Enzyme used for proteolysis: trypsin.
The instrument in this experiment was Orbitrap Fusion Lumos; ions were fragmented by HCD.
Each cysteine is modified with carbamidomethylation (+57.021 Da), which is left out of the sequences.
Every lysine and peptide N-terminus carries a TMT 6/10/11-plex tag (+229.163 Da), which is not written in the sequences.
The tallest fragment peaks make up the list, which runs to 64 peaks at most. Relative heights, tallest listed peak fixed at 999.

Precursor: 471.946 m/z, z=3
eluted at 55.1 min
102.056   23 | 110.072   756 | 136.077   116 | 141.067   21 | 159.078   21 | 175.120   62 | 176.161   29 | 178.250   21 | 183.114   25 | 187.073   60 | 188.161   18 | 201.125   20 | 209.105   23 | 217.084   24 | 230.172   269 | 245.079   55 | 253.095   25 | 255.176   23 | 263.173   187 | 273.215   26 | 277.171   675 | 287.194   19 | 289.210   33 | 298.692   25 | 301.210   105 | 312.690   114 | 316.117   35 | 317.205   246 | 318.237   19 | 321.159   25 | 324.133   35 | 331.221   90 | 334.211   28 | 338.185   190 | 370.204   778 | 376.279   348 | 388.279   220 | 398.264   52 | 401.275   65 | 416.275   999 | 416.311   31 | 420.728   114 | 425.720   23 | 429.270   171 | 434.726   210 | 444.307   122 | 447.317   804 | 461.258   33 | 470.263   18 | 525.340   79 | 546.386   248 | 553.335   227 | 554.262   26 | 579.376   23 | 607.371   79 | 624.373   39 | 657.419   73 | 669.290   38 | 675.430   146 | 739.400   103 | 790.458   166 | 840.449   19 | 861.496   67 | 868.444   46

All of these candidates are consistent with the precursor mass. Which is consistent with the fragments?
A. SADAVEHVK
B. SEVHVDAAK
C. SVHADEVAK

C. Matched b and y ions per candidate: 2 for A, 3 for B and 16 for C.

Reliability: almost certain
Identified fragments: Imm-E (102.056); Imm-H (110.072); AD-CO internal (159.078); AD internal (187.073); HA internal (209.105); DE-CO internal (217.084); cleaved tag (230.172); DE internal (245.079); b3++ (277.171); a1 (289.210); b4++ (312.690); ADE internal (316.117); b1 (317.205); HAD internal (324.133); b5++ (370.204); y1 (376.279); a2 (388.279); b2-H2O (398.264); b2 (416.275); b6-H2O++ (425.720); b6++ (434.726); y2 (447.317); a3 (525.340); y3 (546.386); b3 (553.335); b4 (624.373); y4-H2O (657.419); y4 (675.430); b5 (739.400); y5 (790.458); a6 (840.449); y6 (861.496); b6 (868.444)